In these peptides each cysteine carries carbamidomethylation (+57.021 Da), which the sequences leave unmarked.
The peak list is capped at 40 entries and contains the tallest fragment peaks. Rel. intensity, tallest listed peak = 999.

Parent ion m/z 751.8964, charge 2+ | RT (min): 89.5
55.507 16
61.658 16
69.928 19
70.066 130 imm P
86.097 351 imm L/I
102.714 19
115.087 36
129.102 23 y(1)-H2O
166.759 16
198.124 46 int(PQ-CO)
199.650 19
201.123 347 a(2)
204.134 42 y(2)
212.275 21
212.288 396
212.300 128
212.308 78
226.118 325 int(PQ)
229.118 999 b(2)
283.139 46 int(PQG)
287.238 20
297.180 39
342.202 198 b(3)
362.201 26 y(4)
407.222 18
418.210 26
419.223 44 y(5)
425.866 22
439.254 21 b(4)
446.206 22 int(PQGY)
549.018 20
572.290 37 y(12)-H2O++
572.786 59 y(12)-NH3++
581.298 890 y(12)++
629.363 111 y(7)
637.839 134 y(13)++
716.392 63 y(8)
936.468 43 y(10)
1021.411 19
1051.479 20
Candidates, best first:
1) DILPQGYSPLGGTGK (confidence 99%)
Mods: none
Error: +0.4 ppm
Share of listed intensity explained: 81%
Bonds covered: 9 of 14
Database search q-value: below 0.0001
Organism: Cryptococcus neoformans
Neutral mass: 1501.778 Da
Residues whose order the peaks leave open: D1-I2, G6-Y7, P9-L10, G12-T13, G14-K15

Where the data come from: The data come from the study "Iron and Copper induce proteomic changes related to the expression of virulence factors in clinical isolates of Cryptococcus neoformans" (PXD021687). Species of origin: Cryptococcus neoformans VNI. Sample details: strain: clinical isolate 2807 (VNI); material: cytoplasmic protein extract of yeast cells; medium: minimal medium. Digest: trypsin. What were the spectra measured on? Q Exactive HF.